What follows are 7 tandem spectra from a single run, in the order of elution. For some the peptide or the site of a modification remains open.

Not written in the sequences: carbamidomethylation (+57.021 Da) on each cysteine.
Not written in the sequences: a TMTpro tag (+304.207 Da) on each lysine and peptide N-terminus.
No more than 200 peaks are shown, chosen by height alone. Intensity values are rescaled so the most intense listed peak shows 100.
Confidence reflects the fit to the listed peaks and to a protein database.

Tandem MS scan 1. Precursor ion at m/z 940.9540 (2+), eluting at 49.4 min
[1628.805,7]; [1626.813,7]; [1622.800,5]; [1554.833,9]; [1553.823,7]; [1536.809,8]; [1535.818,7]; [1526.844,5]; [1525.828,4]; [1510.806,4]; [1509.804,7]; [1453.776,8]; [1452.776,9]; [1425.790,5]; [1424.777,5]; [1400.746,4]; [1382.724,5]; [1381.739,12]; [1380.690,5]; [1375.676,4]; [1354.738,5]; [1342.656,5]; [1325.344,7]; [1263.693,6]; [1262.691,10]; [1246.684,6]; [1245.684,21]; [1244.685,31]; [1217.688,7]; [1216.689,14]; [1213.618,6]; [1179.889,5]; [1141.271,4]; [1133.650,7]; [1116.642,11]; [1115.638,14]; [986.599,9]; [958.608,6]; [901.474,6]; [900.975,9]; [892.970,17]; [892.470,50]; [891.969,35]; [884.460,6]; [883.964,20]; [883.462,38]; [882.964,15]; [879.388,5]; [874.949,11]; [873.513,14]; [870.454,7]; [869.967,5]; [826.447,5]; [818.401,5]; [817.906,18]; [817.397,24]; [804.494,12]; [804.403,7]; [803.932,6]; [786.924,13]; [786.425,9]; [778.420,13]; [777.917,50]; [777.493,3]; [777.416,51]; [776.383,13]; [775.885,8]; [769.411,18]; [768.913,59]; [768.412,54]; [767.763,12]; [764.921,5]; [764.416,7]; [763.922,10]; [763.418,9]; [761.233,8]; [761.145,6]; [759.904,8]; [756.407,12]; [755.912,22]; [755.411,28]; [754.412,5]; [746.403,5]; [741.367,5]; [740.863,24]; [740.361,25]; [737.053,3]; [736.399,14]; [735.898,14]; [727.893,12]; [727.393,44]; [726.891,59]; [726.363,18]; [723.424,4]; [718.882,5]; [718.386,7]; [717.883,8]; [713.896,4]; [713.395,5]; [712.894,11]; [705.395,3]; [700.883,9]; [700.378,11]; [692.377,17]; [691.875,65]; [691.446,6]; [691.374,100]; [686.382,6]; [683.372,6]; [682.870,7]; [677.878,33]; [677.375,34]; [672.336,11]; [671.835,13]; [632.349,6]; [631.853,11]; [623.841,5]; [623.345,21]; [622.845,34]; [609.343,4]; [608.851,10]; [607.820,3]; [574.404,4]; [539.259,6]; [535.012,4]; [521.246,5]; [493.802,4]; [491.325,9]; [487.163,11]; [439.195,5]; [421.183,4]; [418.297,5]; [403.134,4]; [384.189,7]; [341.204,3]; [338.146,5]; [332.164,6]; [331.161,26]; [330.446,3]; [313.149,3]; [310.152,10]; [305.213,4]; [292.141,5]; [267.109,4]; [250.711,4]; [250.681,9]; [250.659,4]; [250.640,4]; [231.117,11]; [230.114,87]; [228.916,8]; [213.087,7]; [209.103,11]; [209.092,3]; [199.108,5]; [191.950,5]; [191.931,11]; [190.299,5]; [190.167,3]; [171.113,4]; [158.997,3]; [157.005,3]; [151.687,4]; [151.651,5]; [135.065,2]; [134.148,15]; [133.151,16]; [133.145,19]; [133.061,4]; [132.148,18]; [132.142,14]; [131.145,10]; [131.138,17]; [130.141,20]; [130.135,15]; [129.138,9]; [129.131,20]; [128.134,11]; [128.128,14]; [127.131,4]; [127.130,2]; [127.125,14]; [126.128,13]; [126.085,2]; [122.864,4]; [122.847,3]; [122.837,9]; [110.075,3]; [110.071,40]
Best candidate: LRTES(+79.97)IEEHATPN 90% or LRT(+79.97)ESIEEHATPN 10%
The fragments leave the site open.
Elemental formula: C70[13C]7H127N20[15N]2O30P
Precursor mass error: -3.6 ppm
Explained intensity: 58%
Bond coverage: 8 of 12
Source protein: DmX-like protein 2 (Dmxl2, Q8BPN8)
Peaks accounted for (best match):
ion	m/z
y2	230.114
y3	331.161
y5	539.259
b1	418.297
b2	574.404
b4	804.494
b7	1213.618
b8	1342.656
b8²⁺	671.835
b9²⁺	740.361
b10²⁺	775.885
y2-NH3	213.087
y3-H2O	313.149
y4-H2O	384.189
y5-H2O	521.246
b5-H3PO4	873.513
b6-H3PO4	986.599
b6-H3PO4²⁺	493.802
b7-H3PO4	1115.638
b8-H3PO4	1244.685
b8-H3PO4²⁺	622.845
b9-H3PO4	1381.739
b9-H3PO4²⁺	691.374
b10-H3PO4	1452.776
b10-H3PO4²⁺	726.891
b11-H3PO4	1553.823
b11-H3PO4²⁺	777.416
b11-H2O²⁺	817.397
precursor-H3PO4²⁺	891.969
int(TP-CO)	171.113
int(TP)	199.108
int(HA)	209.103
int(EH)	267.109
int(HAT-H2O)	292.141
int(HAT)	310.152
int(EHA)	338.146
int(EHAT)	439.195
imm. H	110.071
whole tag	305.213
reporter	126.128
reporter	127.125
reporter	127.130
reporter	127.131
reporter	128.128
reporter	128.134
reporter	129.131
reporter	129.138
reporter	130.135
reporter	130.141
reporter	131.138
reporter	131.145
reporter	132.142
reporter	132.148
reporter	133.145
reporter	133.151
reporter	134.148
y2 isotope	231.117
y3 isotope	332.164
b8-H3PO4²⁺ isotope	623.345
b8-H3PO4²⁺ 2nd isotope	623.841
b8²⁺ isotope	672.336
b9-H3PO4²⁺ isotope	691.875
b9-H3PO4²⁺ 2nd isotope	692.377
b10-H3PO4²⁺ isotope	727.393
b10-H3PO4²⁺ 2nd isotope	727.893
b9²⁺ isotope	740.863
b9²⁺ 2nd isotope	741.367
b10²⁺ isotope	776.383
b11-H3PO4²⁺ isotope	777.917
b11-H3PO4²⁺ 2nd isotope	778.420
precursor-H3PO4²⁺ isotope	892.470
precursor-H3PO4²⁺ 2nd isotope	892.970
b7-H3PO4 isotope	1116.642
b8-H3PO4 isotope	1245.684
b8-H3PO4 2nd isotope	1246.684
b10-H3PO4 isotope	1453.776
b11-H3PO4 isotope	1554.833

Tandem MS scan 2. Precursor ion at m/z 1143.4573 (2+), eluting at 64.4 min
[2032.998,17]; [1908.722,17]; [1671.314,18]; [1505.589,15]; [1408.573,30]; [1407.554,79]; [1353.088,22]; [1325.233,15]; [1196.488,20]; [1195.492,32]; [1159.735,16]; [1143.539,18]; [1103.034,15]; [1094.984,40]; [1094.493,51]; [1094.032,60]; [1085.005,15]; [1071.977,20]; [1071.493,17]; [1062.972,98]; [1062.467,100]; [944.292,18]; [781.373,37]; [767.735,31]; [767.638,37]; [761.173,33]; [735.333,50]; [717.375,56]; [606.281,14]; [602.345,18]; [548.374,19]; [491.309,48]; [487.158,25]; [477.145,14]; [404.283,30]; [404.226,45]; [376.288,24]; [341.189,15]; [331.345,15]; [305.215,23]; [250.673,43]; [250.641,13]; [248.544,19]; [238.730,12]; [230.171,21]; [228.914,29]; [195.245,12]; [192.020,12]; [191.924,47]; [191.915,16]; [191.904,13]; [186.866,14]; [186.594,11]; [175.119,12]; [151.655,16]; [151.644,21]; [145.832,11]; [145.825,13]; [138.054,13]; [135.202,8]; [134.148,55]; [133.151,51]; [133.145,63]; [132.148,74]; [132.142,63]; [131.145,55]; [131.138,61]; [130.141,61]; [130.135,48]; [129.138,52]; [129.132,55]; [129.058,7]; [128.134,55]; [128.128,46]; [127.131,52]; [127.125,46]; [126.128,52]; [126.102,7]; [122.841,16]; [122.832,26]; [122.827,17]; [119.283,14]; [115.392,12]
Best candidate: VM(+15.99)DDPDFES(+79.97)DESDTQR 90%
Elemental formula: C83[13C]7H138N21[15N]2O42PS
Precursor mass error: -0.1 ppm
Explained intensity: 48%
Bond coverage: 6 of 15
Source protein: Rab-like protein 6 (Rabl6, Q5U3K5)
Peaks accounted for:
ion	m/z
y1	175.119
y3	404.226
y5	606.281
y6	735.333
b1	404.283
b4	781.373
y10-H3PO4	1195.492
b3-CH4SO	602.345
b4-CH4SO	717.375
a1	376.288
whole tag	305.215
reporter	126.128
reporter	127.125
reporter	127.131
reporter	128.128
reporter	128.134
reporter	129.132
reporter	129.138
reporter	130.135
reporter	130.141
reporter	131.138
reporter	131.145
reporter	132.142
reporter	132.148
reporter	133.145
reporter	133.151
reporter	134.148
y10-H3PO4 isotope	1196.488

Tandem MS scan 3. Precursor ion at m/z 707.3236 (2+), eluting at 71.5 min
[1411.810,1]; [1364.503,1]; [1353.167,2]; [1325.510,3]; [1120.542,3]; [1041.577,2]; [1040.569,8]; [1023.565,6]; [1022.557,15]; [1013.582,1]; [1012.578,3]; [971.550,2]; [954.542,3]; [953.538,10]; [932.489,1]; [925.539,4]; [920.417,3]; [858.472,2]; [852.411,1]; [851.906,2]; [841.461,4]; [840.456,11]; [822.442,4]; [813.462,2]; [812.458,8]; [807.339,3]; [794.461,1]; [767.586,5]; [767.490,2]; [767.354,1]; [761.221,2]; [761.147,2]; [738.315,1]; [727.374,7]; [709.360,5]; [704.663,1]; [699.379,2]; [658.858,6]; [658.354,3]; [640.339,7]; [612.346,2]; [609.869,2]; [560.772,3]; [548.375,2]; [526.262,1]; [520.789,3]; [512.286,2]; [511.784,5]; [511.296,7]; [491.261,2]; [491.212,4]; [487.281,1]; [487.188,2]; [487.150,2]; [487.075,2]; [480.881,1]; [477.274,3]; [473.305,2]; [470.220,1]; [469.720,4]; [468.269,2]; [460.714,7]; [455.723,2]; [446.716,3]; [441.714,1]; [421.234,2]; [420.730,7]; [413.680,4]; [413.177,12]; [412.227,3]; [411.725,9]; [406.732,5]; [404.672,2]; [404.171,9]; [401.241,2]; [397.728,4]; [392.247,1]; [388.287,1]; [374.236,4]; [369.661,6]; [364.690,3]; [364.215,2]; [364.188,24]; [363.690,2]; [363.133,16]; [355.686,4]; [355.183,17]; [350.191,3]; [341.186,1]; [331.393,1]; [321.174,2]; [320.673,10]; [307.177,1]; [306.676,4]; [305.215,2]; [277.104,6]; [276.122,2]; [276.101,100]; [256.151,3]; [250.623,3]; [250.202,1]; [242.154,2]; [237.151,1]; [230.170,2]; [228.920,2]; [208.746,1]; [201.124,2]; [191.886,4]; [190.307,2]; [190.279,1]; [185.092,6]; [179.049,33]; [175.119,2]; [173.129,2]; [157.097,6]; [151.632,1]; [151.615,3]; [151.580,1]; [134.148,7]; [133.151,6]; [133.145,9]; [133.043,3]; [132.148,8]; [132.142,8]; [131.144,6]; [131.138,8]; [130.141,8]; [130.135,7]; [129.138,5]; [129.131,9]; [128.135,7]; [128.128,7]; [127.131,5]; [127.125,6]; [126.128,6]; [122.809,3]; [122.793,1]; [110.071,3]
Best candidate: S(+79.97)HESLLSPC 99%
Elemental formula: C50[13C]7H94N13[15N]2O22PS
Precursor mass error: -0.4 ppm
Explained intensity: 65%
Bond coverage: 6 of 8
Source protein: RAS protein activator like 2 (Rasal2, E9PW37)
Peaks accounted for:
ion	m/z
y1	179.049
y2	276.101
y3	363.133
b3	738.315
b4²⁺	413.177
b5²⁺	469.720
b6²⁺	526.262
b2-H3PO4	511.296
b3-H3PO4	640.339
b4-H3PO4	727.374
b4-H2O	807.339
b4-H3PO4²⁺	364.188
b4-H2O²⁺	404.171
b5-H3PO4	840.456
b5-H2O	920.417
b5-H3PO4²⁺	420.730
b5-H2O²⁺	460.714
b6-H3PO4	953.538
b6-H3PO4²⁺	477.274
b7-H3PO4	1040.569
b7-H2O	1120.542
b7-H3PO4²⁺	520.789
b7-H2O²⁺	560.772
int(SP-CO)	157.097
int(SL-CO)	173.129
int(SP)	185.092
int(SL)	201.124
int(SLLS)	401.241
imm. H	110.071
imm. C(cam)	133.043
whole tag	305.215
reporter	126.128
reporter	127.125
reporter	127.131
reporter	128.128
reporter	128.135
reporter	129.131
reporter	129.138
reporter	130.135
reporter	130.141
reporter	131.138
reporter	131.144
reporter	132.142
reporter	132.148
reporter	133.145
reporter	133.151
reporter	134.148
y2 isotope	277.104
b4-H3PO4²⁺ isotope	364.690
b4-H2O²⁺ isotope	404.672
b4²⁺ isotope	413.680
b5-H3PO4²⁺ isotope	421.234
b5²⁺ isotope	470.220
b5-H3PO4 isotope	841.461
b6-H3PO4 isotope	954.542
b7-H3PO4 isotope	1041.577

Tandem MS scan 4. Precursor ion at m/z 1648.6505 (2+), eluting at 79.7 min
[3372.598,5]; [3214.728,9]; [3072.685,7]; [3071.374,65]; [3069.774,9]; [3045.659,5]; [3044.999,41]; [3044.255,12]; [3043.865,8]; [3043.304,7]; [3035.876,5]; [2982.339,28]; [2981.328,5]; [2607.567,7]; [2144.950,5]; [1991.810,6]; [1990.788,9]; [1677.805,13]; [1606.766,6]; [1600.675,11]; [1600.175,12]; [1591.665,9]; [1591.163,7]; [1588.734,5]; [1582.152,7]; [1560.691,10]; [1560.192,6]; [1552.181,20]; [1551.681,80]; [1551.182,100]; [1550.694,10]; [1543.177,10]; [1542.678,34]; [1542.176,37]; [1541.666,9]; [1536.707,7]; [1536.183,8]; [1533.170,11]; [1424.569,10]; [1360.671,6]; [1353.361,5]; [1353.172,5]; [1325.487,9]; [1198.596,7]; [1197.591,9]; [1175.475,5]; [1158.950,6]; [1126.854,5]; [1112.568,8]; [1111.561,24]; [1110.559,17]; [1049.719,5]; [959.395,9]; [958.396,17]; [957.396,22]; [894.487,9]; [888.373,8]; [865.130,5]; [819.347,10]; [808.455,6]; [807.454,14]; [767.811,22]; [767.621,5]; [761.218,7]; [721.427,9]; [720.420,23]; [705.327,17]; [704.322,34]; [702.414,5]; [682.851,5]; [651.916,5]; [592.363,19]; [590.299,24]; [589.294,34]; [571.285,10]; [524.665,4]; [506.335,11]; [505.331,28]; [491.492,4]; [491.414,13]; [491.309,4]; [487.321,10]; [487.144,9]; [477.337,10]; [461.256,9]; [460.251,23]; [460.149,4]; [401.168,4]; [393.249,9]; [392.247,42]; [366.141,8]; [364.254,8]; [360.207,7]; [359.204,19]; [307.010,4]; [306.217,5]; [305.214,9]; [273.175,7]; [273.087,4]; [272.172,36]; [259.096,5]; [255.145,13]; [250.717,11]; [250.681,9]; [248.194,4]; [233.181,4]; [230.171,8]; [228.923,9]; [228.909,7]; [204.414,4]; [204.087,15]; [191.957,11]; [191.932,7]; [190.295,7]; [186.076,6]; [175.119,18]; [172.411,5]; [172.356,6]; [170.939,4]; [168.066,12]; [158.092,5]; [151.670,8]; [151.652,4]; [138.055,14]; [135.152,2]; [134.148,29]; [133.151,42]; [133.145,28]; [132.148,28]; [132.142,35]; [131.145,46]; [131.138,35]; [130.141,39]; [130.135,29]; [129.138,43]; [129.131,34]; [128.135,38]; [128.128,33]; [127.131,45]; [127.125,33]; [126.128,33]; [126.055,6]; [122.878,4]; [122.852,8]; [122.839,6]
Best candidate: SISQSSTDSYSSAASYTDS(+79.97)S(+79.97)DDETSPR with an M+1 precursor 30% or SISQSSTDSYSSAAS(+79.97)YTDSS(+79.97)DDETSPR with an M+1 precursor 15% or SISQSSTDSYSSAASYT(+79.97)DSS(+79.97)DDETSPR with an M+1 precursor 10% or SISQSSTDSYSS(+79.97)AASYTDSS(+79.97)DDETSPR with an M+1 precursor 10%
The fragments leave the site open.
Peaks accounted for (best match):
ion	m/z
y1	175.119
y2	272.172
y3	359.204
y4	460.251
y5	589.294
y6	704.322
y7	819.347
b1	392.247
b2	505.331
b3	592.363
b4	720.420
b5	807.454
b6	894.487
b8	1110.559
b9	1197.591
y1-NH3	158.092
y2-NH3	255.145
y5-H2O	571.285
y8-H3PO4	888.373
b2-H2O	487.321
b4-H2O	702.414
b13-NH3	1588.734
a1	364.254
a2	477.337
whole tag	305.214
reporter	126.128
reporter	127.125
reporter	127.131
reporter	128.128
reporter	128.135
reporter	129.131
reporter	129.138
reporter	130.135
reporter	130.141
reporter	131.138
reporter	131.145
reporter	132.142
reporter	132.148
reporter	133.145
reporter	133.151
reporter	134.148
reporter	135.152
y2 isotope	273.175
y3 isotope	360.207
b1 isotope	393.249
y4 isotope	461.256
b2 isotope	506.335
y5 isotope	590.299
y6 isotope	705.327
b4 isotope	721.427
b5 isotope	808.455
b8 isotope	1111.561
b8 2nd isotope	1112.568
b9 isotope	1198.596

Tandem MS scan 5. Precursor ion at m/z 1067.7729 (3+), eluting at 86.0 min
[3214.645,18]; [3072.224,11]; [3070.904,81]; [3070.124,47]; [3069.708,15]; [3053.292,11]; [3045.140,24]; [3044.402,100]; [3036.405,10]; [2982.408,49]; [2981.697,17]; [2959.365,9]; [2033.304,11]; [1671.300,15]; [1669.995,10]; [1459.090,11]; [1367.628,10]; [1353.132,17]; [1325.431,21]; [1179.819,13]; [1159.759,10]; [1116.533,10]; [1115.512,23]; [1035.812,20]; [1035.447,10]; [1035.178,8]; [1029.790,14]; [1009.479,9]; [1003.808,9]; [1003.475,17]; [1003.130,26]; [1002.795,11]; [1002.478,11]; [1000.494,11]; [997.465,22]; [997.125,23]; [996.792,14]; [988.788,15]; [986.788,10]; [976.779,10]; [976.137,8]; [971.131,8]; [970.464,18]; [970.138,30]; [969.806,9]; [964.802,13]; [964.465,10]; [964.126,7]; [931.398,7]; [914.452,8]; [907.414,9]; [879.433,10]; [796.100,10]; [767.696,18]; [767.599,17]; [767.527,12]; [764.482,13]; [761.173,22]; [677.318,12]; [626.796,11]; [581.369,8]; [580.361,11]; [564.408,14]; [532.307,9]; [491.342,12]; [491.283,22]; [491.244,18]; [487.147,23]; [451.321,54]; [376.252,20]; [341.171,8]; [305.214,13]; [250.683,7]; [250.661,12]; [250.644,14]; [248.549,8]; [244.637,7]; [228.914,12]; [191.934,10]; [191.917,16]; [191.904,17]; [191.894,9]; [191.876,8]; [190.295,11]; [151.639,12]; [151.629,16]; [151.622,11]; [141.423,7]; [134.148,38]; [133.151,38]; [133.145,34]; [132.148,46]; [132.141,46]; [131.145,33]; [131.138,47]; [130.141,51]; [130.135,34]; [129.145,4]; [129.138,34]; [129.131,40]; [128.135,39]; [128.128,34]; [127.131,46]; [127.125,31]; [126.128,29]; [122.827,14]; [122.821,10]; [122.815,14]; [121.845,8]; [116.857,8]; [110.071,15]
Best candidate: ASS(+79.97)IDS(+79.97)AS(+79.97)NTELQTHDMSSDEK 25% or AS(+79.97)SIDS(+79.97)AS(+79.97)NTELQTHDMSSDEK 15% or ASS(+79.97)IDS(+79.97)ASNT(+79.97)ELQTHDMSSDEK 10% or AS(+79.97)SIDS(+79.97)ASNT(+79.97)ELQTHDMSSDEK 5%
The fragments leave the site open.
Peaks accounted for (best match):
ion	m/z
y1	451.321
y2	580.361
y6	1000.494
y7	1115.512
y8²⁺	626.796
y9²⁺	677.318
b1	376.252
b3-H3PO4	532.307
imm. H	110.071
whole tag	305.214
reporter	126.128
reporter	127.125
reporter	127.131
reporter	128.128
reporter	128.135
reporter	129.131
reporter	129.138
reporter	129.145
reporter	130.135
reporter	130.141
reporter	131.138
reporter	131.145
reporter	132.141
reporter	132.148
reporter	133.145
reporter	133.151
reporter	134.148
y2 isotope	581.369

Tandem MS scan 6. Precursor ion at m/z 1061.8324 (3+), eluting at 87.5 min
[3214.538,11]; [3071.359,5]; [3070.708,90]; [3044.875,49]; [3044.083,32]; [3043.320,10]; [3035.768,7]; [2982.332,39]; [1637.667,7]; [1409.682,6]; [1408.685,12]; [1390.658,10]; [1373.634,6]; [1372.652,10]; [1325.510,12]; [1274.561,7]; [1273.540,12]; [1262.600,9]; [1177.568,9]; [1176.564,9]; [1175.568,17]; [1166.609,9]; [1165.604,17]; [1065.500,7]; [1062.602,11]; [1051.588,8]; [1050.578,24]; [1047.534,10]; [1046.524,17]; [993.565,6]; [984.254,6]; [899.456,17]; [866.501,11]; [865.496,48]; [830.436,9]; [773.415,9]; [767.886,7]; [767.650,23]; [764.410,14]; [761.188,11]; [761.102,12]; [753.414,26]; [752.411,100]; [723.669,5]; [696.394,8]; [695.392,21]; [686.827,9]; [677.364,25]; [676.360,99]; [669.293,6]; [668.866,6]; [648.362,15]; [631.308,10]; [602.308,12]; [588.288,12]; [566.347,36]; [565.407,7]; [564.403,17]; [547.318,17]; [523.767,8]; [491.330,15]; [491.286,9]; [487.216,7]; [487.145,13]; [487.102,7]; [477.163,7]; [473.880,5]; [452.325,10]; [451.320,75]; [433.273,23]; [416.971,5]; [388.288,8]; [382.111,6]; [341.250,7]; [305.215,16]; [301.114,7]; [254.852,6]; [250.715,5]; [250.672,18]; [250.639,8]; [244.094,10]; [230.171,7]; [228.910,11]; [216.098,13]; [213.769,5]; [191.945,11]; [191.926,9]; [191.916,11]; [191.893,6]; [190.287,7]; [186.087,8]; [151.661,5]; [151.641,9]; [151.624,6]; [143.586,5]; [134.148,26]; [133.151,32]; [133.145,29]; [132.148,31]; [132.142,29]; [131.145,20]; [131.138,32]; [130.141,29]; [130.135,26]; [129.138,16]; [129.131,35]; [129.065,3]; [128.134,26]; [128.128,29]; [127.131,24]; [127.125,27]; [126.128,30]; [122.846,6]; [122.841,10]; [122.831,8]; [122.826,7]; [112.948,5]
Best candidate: QNEPGS(+79.97)FESQSSLDQNGQLGEDK with an M+1 precursor 99%
Elemental formula: C117[13C]14H207N32[15N]4O53P
Explained intensity: 60%
Bond coverage: 13 of 22
Source protein: Capping protein-inhibiting regulator of actin dynamics (Cracd, Q5PR69)
Peaks accounted for:
ion	m/z
y1	451.320
y2	566.347
y3	695.392
y4	752.411
y5	865.496
y6	993.565
y7	1050.578
b1	433.273
b2	547.318
b3	676.360
b4	773.415
b5	830.436
b8	1273.540
b6-H3PO4	899.456
b7-H3PO4	1046.524
b8-H3PO4	1175.568
b9-H3PO4	1262.600
b10-H3PO4	1390.658
a3	648.362
int(GQ)	186.087
int(SQ)	216.098
int(NE)	244.094
whole tag	305.215
reporter	126.128
reporter	127.125
reporter	127.131
reporter	128.128
reporter	128.134
reporter	129.131
reporter	129.138
reporter	130.135
reporter	130.141
reporter	131.138
reporter	131.145
reporter	132.142
reporter	132.148
reporter	133.145
reporter	133.151
reporter	134.148
y1 isotope	452.325
b3 isotope	677.364
y3 isotope	696.394
y4 isotope	753.414
y5 isotope	866.501
b7-H3PO4 isotope	1047.534
y7 isotope	1051.588
b8-H3PO4 isotope	1176.564
b8-H3PO4 2nd isotope	1177.568

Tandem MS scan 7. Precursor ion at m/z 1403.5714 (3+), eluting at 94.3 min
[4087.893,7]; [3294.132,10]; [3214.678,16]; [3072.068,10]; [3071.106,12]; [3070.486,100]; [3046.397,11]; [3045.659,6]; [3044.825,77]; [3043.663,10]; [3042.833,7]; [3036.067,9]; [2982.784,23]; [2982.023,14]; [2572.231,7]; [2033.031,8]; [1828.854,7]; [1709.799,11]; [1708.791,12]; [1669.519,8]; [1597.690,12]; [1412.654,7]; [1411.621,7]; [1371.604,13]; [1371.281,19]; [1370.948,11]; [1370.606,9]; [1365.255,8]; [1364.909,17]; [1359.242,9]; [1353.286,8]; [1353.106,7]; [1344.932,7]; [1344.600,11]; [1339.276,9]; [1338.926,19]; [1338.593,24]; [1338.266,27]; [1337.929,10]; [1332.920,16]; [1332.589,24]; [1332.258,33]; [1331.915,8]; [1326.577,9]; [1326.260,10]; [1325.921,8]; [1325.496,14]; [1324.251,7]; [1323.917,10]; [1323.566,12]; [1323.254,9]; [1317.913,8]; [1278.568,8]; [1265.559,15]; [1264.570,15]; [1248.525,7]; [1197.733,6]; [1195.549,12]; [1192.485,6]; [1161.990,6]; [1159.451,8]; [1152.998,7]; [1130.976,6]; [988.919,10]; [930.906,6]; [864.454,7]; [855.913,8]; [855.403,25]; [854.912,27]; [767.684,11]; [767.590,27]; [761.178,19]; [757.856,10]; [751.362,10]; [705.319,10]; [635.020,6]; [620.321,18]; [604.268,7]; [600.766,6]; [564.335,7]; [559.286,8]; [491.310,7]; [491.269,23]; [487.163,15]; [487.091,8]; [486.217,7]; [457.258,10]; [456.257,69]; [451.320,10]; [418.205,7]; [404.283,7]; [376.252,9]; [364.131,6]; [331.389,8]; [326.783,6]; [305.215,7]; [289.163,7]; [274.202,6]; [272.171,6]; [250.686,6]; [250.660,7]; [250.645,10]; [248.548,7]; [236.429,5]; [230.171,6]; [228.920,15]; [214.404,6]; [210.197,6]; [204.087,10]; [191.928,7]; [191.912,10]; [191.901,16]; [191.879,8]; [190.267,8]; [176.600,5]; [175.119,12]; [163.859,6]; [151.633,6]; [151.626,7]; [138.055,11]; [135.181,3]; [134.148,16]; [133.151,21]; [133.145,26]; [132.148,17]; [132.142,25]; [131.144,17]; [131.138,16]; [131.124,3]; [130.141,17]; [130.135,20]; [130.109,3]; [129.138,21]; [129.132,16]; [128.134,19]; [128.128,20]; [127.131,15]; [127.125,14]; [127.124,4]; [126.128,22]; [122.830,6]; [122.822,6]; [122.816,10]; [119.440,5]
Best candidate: AEDMLSEDTDADHGS(+79.97)DTGTS(+79.97)PPHLGTCGLATGEENR with an M+1 precursor 65% or AEDMLSEDTDADHGSDT(+79.97)GTS(+79.97)PPHLGTCGLATGEENR with an M+1 precursor 10% or AEDMLSEDTDADHGSDTGT(+79.97)S(+79.97)PPHLGTCGLATGEENR with an M+1 precursor 5%
The fragments leave the site open.
Source protein: Serine/threonine-protein kinase WNK2 (Wnk2, Q3UH66)
Peaks accounted for (best match):
ion	m/z
y1	175.119
y2	289.163
y3	418.205
y5	604.268
y6	705.319
y12	1264.570
y14²⁺	757.856
y16	1708.791
y16²⁺	854.912
b1	376.252
b3	620.321
b4	751.362
b5	864.454
b8	1195.549
b10	1411.621
b12	1597.690
b15-H3PO4²⁺	930.906
whole tag	305.215
reporter	126.128
reporter	127.124
reporter	127.125
reporter	127.131
reporter	128.128
reporter	128.134
reporter	129.132
reporter	129.138
reporter	130.135
reporter	130.141
reporter	131.138
reporter	131.144
reporter	132.142
reporter	132.148
reporter	133.145
reporter	133.151
reporter	134.148
y16 isotope	1709.799

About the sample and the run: Species of origin: Mus musculus. Enzymatic digestion was performed using trypsin. Tandem mass spectra were obtained on Orbitrap Fusion by means of HCD fragmentation.